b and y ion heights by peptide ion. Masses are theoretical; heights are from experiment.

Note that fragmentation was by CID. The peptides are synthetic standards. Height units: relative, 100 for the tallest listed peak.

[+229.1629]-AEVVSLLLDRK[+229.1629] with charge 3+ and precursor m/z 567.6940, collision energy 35
1) m=188.642 i=2 "y1++"
2) m=266.692 i=100 "y2++"
3) m=301.207 i=8 "b1"
4) m=324.206 i=2 "y3++"
5) m=376.276 i=31 "y1"
6) m=430.250 i=19 "b2"
7) m=437.290 i=4 "y5++"
8) m=493.832 i=4 "y6++"
9) m=529.318 i=19 "b3"
10) m=532.377 i=12 "y2"
11) m=537.348 i=6 "y7++"
12) m=586.882 i=10 "y8++"
13) m=628.387 i=17 "b4"
14) m=636.416 i=38 "y9++"
15) m=647.404 i=4 "y3"
16) m=663.403 i=19 "b10++"
17) m=700.937 i=42 "y10++"
18) m=715.419 i=25 "b5"
19) m=760.488 i=6 "y4"
20) m=828.503 i=29 "b6"
21) m=873.572 i=4 "y5"
22) m=941.587 i=19 "b7"
23) m=1054.671 i=4 "b8"
24) m=1073.688 i=4 "y7"
25) m=1169.698 i=29 "b9"

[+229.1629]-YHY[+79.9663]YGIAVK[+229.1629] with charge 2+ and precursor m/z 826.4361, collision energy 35
1) m=358.747 i=9 "y5++"
2) m=376.276 i=100 "y1"
3) m=393.234 i=42 "b1"
4) m=440.279 i=1 "y6++"
5) m=468.696 i=2 "b4++"
6) m=475.344 i=53 "y2"
7) m=497.207 i=3 "b5++"
8) m=530.292 i=31 "b2"
9) m=546.381 i=77 "y3"
10) m=553.749 i=3 "b6++"
11) m=561.794 i=3 "y7++"
12) m=589.268 i=8 "b7++"
13) m=630.323 i=19 "y8++"
14) m=638.802 i=3 "b8++"
15) m=659.465 i=22 "y4"
16) m=716.487 i=53 "y5"
17) m=773.322 i=60 "b3"
18) m=879.550 i=58 "y6"
19) m=936.385 i=31 "b4"
20) m=993.407 i=24 "b5"
21) m=1106.491 i=60 "b6"
22) m=1122.580 i=33 "y7"
23) m=1177.528 i=70 "b7"
24) m=1259.639 i=47 "y8"
25) m=1276.596 i=73 "b8"

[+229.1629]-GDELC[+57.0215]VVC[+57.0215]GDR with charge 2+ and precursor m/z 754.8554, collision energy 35
1) m=287.192 i=8 "b1"
2) m=347.167 i=6 "y3"
3) m=402.219 i=96 "b2"
4) m=489.728 i=30 "y8++"
5) m=507.198 i=20 "y4"
6) m=531.261 i=66 "b3"
7) m=606.266 i=21 "y5"
8) m=644.345 i=35 "b4"
9) m=705.335 i=20 "y6"
10) m=804.376 i=62 "b5"
11) m=865.365 i=37 "y7"
12) m=903.444 i=84 "b6"
13) m=978.450 i=65 "y8"
14) m=1002.513 i=89 "b7"
15) m=1107.492 i=97 "y9"
16) m=1162.543 i=18 "b8"
17) m=1219.565 i=6 "b9"
18) m=1222.519 i=11 "y10"
19) m=1334.592 i=100 "b10"

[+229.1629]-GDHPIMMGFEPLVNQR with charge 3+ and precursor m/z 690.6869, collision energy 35
1) m=270.142 i=1 "b3++"
2) m=303.178 i=1 "y2"
3) m=315.190 i=1 "y5++"
4) m=318.669 i=3 "b4++"
5) m=363.716 i=12 "y6++"
6) m=375.211 i=40 "b5++"
7) m=402.219 i=9 "b2"
8) m=417.220 i=15 "y3"
9) m=428.238 i=1 "y7++"
10) m=440.731 i=63 "b6++"
11) m=501.772 i=1 "y8++"
12) m=506.251 i=31 "b7++"
13) m=516.289 i=8 "y4"
14) m=530.283 i=2 "y9++"
15) m=534.762 i=52 "b8++"
16) m=539.278 i=36 "b3"
17) m=595.803 i=8 "y10++"
18) m=608.296 i=20 "b9++"
19) m=629.373 i=5 "y5"
20) m=636.330 i=3 "b4"
21) m=661.323 i=6 "y11++"
22) m=672.818 i=100 "b10++"
23) m=717.865 i=1 "y12++"
24) m=721.344 i=6 "b11++"
25) m=726.426 i=85 "y6"
26) m=749.414 i=8 "b5"
27) m=766.392 i=20 "y13++"
28) m=777.886 i=7 "b12++"
29) m=827.420 i=16 "b13++"
30) m=834.921 i=2 "y14++"
31) m=855.468 i=24 "y7"
32) m=880.455 i=5 "b6"
33) m=884.442 i=4 "b14++"
34) m=948.471 i=5 "b15++"
35) m=1002.537 i=13 "y8"
36) m=1011.495 i=1 "b7"
37) m=1059.558 i=27 "y9"
38) m=1068.517 i=1 "b8"
39) m=1190.599 i=11 "y10"
40) m=1215.585 i=3 "b9"
41) m=1321.639 i=12 "y11"
42) m=1344.628 i=4 "b10"

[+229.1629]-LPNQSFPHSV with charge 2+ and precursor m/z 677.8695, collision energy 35
1) m=342.177 i=5 "y3"
2) m=343.254 i=12 "b1"
3) m=439.230 i=25 "y4"
4) m=440.307 i=5 "b2"
5) m=554.350 i=4 "b3"
6) m=575.814 i=59 "b8++"
7) m=586.298 i=3 "y5"
8) m=619.330 i=32 "b9++"
9) m=682.409 i=3 "b4"
10) m=769.441 i=13 "b5"
11) m=915.432 i=4 "y8"
12) m=916.509 i=100 "b6"
13) m=1012.485 i=11 "y9"
14) m=1013.562 i=8 "b7"

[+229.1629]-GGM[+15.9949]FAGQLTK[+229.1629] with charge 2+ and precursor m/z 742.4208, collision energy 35
1) m=287.192 i=11 "b1"
2) m=344.213 i=7 "b2"
3) m=376.276 i=82 "y1"
4) m=477.323 i=72 "y2"
5) m=491.249 i=18 "b3"
6) m=570.818 i=2 "y8++"
7) m=590.407 i=53 "y3"
8) m=599.329 i=2 "y9++"
9) m=638.317 i=20 "b4"
10) m=709.354 i=38 "b5"
11) m=718.466 i=19 "y4"
12) m=766.376 i=8 "b6"
13) m=775.488 i=100 "y5"
14) m=846.525 i=61 "y6"
15) m=894.434 i=42 "b7"
16) m=993.593 i=53 "y7"
17) m=1007.518 i=42 "b8"
18) m=1108.566 i=48 "b9"
19) m=1140.628 i=7 "y8"
20) m=1197.650 i=9 "y9"

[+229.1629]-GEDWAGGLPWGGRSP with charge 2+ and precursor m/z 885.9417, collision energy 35
1) m=287.192 i=3 "b1"
2) m=359.204 i=1 "y3"
3) m=416.234 i=14 "b2"
4) m=473.247 i=6 "y5"
5) m=531.261 i=100 "b3"
6) m=659.326 i=7 "y6"
7) m=717.341 i=14 "b4"
8) m=742.849 i=1 "y14++"
9) m=756.379 i=48 "y7"
10) m=784.894 i=32 "b13++"
11) m=788.378 i=16 "b5"
12) m=828.410 i=35 "b14++"
13) m=845.399 i=11 "b6"
14) m=869.463 i=6 "y8"
15) m=902.421 i=29 "b7"
16) m=926.484 i=8 "y9"
17) m=983.506 i=20 "y10"
18) m=1015.505 i=60 "b8"
19) m=1054.543 i=16 "y11"
20) m=1112.557 i=3 "b9"
21) m=1240.622 i=96 "y12"
22) m=1298.637 i=7 "b10"
23) m=1355.649 i=11 "y13"
24) m=1412.680 i=2 "b12"
25) m=1484.692 i=2 "y14"

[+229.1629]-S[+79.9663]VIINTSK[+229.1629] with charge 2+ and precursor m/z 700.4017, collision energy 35
1) m=376.276 i=28 "y1"
2) m=397.169 i=35 "b1"
3) m=463.308 i=27 "y2"
4) m=496.237 i=4 "b2"
5) m=564.355 i=44 "y3"
6) m=609.321 i=56 "b3"
7) m=678.398 i=100 "y4"
8) m=722.405 i=39 "b4"
9) m=791.482 i=87 "y5"
10) m=836.448 i=18 "b5"
11) m=904.567 i=63 "y6"
12) m=937.496 i=3 "b6"
13) m=1003.635 i=62 "y7"
14) m=1024.528 i=4 "b7"

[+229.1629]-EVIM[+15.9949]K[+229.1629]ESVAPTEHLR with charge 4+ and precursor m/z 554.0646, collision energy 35
1) m=175.119 i=3 "y1"
2) m=288.203 i=2 "y2"
3) m=328.180 i=3 "y5++"
4) m=359.213 i=32 "b1"
5) m=376.706 i=86 "y6++"
6) m=380.200 i=2 "y10+++"
7) m=412.225 i=22 "y7++"
8) m=425.262 i=28 "y3"
9) m=458.281 i=32 "b2"
10) m=461.759 i=2 "y8++"
11) m=499.286 i=3 "y11+++"
12) m=505.275 i=9 "y9++"
13) m=538.333 i=100 "b5++"
14) m=548.298 i=4 "y12+++"
15) m=571.365 i=18 "b3"
16) m=585.992 i=2 "y13+++"
17) m=602.854 i=29 "b6++"
18) m=619.015 i=3 "y14+++"
19) m=642.685 i=7 "b13+++"
20) m=646.370 i=31 "b7++"
21) m=655.352 i=18 "y5"
22) m=680.380 i=7 "b14+++"
23) m=695.904 i=68 "b8++"
24) m=718.401 i=2 "b4"
25) m=731.423 i=86 "b9++"
26) m=748.425 i=2 "y11++"
27) m=752.405 i=81 "y6"
28) m=821.943 i=2 "y12++"
29) m=823.442 i=14 "y7"
30) m=894.995 i=2 "b12++"
31) m=922.510 i=3 "y8"
32) m=1009.543 i=1 "y9"

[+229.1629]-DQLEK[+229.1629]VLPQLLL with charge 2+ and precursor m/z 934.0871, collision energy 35
1) m=345.197 i=5 "b1"
2) m=473.256 i=2 "b2"
3) m=583.381 i=16 "y5"
4) m=586.340 i=17 "b3"
5) m=642.900 i=57 "b7++"
6) m=691.426 i=5 "b8++"
7) m=696.465 i=3 "y6"
8) m=697.963 i=2 "y10++"
9) m=715.382 i=6 "b4"
10) m=755.456 i=62 "b9++"
11) m=811.998 i=100 "b10++"
12) m=868.540 i=59 "b11++"
13) m=1072.640 i=6 "b5"
14) m=1152.792 i=3 "y8"
15) m=1171.709 i=20 "b6"
16) m=1281.834 i=2 "y9"
17) m=1284.793 i=63 "b7"
18) m=1394.918 i=1 "y10"
19) m=1522.977 i=2 "y11"

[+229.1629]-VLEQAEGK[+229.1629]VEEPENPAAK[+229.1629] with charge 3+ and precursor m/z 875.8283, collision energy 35
1) m=329.239 i=8 "b1"
2) m=376.276 i=11 "y1"
3) m=442.323 i=6 "b2"
4) m=447.313 i=8 "y2"
5) m=478.274 i=1 "y7++"
6) m=518.350 i=3 "y3"
7) m=571.365 i=12 "b3"
8) m=615.403 i=36 "y4"
9) m=657.395 i=25 "b8++"
10) m=699.424 i=8 "b4"
11) m=706.929 i=23 "b9++"
12) m=729.446 i=14 "y5"
13) m=770.461 i=10 "b5"
14) m=771.451 i=44 "b10++"
15) m=835.480 i=7 "y11++"
16) m=835.972 i=100 "b11++"
17) m=858.488 i=5 "y6"
18) m=863.991 i=18 "y12++"
19) m=884.498 i=3 "b12++"
20) m=899.504 i=14 "b6"
21) m=928.512 i=7 "y13++"
22) m=949.020 i=22 "b13++"
23) m=955.541 i=53 "y7"
24) m=956.525 i=20 "b7"
25) m=964.030 i=12 "y14++"
26) m=1006.041 i=46 "b14++"
27) m=1028.060 i=11 "y15++"
28) m=1054.567 i=4 "b15++"
29) m=1084.584 i=15 "y8"
30) m=1090.086 i=4 "b16++"
31) m=1092.581 i=13 "y16++"
32) m=1125.604 i=7 "b17++"
33) m=1149.123 i=25 "y17++"
34) m=1213.626 i=10 "y9"
35) m=1312.695 i=6 "y10"
36) m=1313.783 i=4 "b8"
37) m=1412.851 i=1 "b9"
38) m=1541.894 i=2 "b10"
39) m=1670.937 i=4 "b11"

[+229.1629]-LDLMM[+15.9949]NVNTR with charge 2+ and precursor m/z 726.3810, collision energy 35
1) m=276.167 i=2 "y2"
2) m=343.254 i=18 "b1"
3) m=390.210 i=4 "y3"
4) m=458.281 i=100 "b2"
5) m=489.278 i=10 "y4"
6) m=571.365 i=14 "b3"
7) m=603.321 i=16 "y5"
8) m=702.406 i=27 "b4"
9) m=750.356 i=8 "y6"
10) m=849.441 i=10 "b5"
11) m=881.397 i=10 "y7"
12) m=963.484 i=8 "b6"
13) m=994.481 i=47 "y8"
14) m=1062.552 i=10 "b7"
15) m=1109.508 i=16 "y9"
16) m=1176.595 i=4 "b8"
17) m=1277.643 i=6 "b9"

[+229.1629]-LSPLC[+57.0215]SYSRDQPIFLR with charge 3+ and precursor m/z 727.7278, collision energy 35
1) m=288.203 i=2 "y2"
2) m=343.254 i=12 "b1"
3) m=430.286 i=17 "b2"
4) m=435.271 i=6 "y3"
5) m=522.801 i=2 "y8++"
6) m=527.339 i=2 "b3"
7) m=548.355 i=3 "y4"
8) m=566.317 i=9 "y9++"
9) m=640.423 i=15 "b4"
10) m=645.408 i=23 "y5"
11) m=647.345 i=14 "b9++"
12) m=691.365 i=16 "y11++"
13) m=704.858 i=100 "b10++"
14) m=768.888 i=41 "b11++"
15) m=771.380 i=4 "y12++"
16) m=773.467 i=44 "y6"
17) m=800.454 i=8 "b5"
18) m=817.414 i=14 "b12++"
19) m=827.922 i=1 "y13++"
20) m=873.956 i=49 "b13++"
21) m=876.448 i=19 "y14++"
22) m=887.486 i=10 "b6"
23) m=888.494 i=18 "y7"
24) m=919.965 i=54 "y15++"
25) m=947.490 i=49 "b14++"
26) m=1004.032 i=44 "b15++"
27) m=1050.549 i=9 "b7"
28) m=1137.581 i=3 "b8"
29) m=1408.709 i=1 "b10"